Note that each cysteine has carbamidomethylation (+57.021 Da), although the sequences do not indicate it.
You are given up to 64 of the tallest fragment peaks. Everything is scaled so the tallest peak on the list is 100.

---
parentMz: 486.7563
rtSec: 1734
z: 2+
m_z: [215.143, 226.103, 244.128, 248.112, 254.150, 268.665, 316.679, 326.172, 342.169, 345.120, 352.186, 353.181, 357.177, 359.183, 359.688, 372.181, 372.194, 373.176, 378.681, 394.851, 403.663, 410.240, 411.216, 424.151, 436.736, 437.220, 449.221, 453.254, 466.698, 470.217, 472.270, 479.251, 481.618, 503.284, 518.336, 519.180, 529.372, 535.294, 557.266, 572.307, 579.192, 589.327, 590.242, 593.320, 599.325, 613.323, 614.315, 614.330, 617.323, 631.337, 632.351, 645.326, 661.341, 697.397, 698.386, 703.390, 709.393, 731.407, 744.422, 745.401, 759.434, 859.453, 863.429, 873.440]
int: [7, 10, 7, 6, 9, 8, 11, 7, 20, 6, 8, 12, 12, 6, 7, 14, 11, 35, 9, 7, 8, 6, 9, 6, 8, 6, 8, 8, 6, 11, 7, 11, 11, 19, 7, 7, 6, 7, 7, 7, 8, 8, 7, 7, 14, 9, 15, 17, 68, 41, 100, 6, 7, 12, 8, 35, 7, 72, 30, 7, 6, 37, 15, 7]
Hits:
- [+42.0106]-ADLQLQDK | 99%
Molecular formula: C41H69N11O16 | Matched intensity: 27% | Backbone bonds with an ion: 4 of 7 | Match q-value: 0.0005 | From protein: histidine kinase (cckA, A0A0H3C8Q4) | Species: Caulobacter vibrioides | Order taken from the database: L5-K8
Annotated peaks: 631.337 y5+, 859.453 y7+, 373.176 y3-NH3+, 744.422 y6+, 342.169 b3+, 503.284 y4+, 614.315 y5-NH3+, 357.177 internal DLQ, 470.217 b4+, 372.194 y3-H2O+, 613.323 y5-H2O+, 244.128 y2-H2O+

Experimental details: Source organism: Caulobacter vibrioides NA1000. The sample was digested using trypsin. Instrument = timsTOF Pro.